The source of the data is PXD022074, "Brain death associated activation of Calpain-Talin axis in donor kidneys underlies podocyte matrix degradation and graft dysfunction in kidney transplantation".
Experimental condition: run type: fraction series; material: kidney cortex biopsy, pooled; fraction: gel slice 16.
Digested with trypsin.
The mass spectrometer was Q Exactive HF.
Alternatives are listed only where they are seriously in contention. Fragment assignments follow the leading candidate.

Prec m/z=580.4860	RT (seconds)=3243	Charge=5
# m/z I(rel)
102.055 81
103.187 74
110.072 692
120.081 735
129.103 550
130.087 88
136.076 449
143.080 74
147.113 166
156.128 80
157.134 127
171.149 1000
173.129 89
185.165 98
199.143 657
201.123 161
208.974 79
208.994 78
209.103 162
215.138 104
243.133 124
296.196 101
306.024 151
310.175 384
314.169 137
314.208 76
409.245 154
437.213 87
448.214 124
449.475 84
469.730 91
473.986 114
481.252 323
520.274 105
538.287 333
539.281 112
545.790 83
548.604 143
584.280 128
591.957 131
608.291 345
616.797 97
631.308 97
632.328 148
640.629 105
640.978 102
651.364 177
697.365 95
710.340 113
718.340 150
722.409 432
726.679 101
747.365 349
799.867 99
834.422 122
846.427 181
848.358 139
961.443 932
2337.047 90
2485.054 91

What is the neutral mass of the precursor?
(m/z − 1.00728) × 5 = 2897.394 Da.

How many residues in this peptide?
Number of residues: 24.

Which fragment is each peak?
147.11: y(1) +K
310.18: y(2) +Y
409.25: y(3) +V
538.29: y(4) +E
651.36: y(5) +I
722.41: y(6) +A
209.10: b(2) +HA
437.21: b(4) +LD
584.28: b(5) +F
697.37: b(6) +I
834.42: b(7) +H
616.80: b(10)²⁺ +HFN
608.29: b(15)³⁺
129.10: y(1)-H2O
130.09: y(1)-NH3
520.27: y(4)-H2O
215.14: int(IE-CO)
243.13: int(IE)
314.17: int(AIE)
102.06: immonium E
110.07: immonium H
120.08: immonium F
136.08: immonium Y

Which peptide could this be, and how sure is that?
- HALDFIHHFNEGKEFPPC[+57.0215]AIEVYK (high)